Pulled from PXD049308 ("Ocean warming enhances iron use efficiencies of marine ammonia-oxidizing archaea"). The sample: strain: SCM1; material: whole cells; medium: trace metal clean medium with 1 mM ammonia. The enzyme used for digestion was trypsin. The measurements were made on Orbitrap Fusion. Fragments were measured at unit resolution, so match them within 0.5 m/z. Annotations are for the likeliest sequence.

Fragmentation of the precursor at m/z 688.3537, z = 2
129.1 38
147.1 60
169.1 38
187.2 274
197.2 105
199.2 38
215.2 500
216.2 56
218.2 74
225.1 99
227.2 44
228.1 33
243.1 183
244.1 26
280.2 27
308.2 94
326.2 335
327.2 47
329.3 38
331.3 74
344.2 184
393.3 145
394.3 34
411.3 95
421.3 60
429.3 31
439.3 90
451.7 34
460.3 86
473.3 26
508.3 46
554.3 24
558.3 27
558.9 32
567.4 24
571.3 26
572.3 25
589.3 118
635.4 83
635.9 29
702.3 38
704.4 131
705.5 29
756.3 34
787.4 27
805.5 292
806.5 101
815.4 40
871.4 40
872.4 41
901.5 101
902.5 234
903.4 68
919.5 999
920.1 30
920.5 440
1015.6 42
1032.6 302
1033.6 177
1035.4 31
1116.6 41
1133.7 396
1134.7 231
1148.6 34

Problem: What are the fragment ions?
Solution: y1 at 147.1; y2 at 218.2; y3 at 331.3; y4 at 460.3; y5 at 589.3; y6 at 704.4; y7 at 805.5; y8 at 919.5; y9 at 1032.6; y10 at 1133.7; y10(2+) at 567.4; b2 at 243.1; b3 at 344.2; y1-H2O at 129.1; y8-H2O at 901.5; y8-NH3 at 902.5; y9-NH3 at 1015.6; y10-NH3 at 1116.6; b2-H2O at 225.1; b3-H2O at 326.2; b4-H2O at 439.3; b5-NH3 at 554.3; a2 at 215.2; a4 at 429.3; y6 iso1 at 705.5; y7 iso1 at 806.5; y8-NH3 iso1 at 903.4; y9 iso1 at 1033.6; y10 iso1 at 1134.7

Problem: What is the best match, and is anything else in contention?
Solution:
#1 ELTINTDEELAK, 0.99

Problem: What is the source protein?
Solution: FeS assembly protein SufD (Nmar_0496, A9A1A6), residues 433 to 444.

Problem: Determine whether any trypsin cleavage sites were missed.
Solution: No missed sites.

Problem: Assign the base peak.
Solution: It is y8 at m/z 919.5: the last 8 residues (NTDEELAK), charge 1+.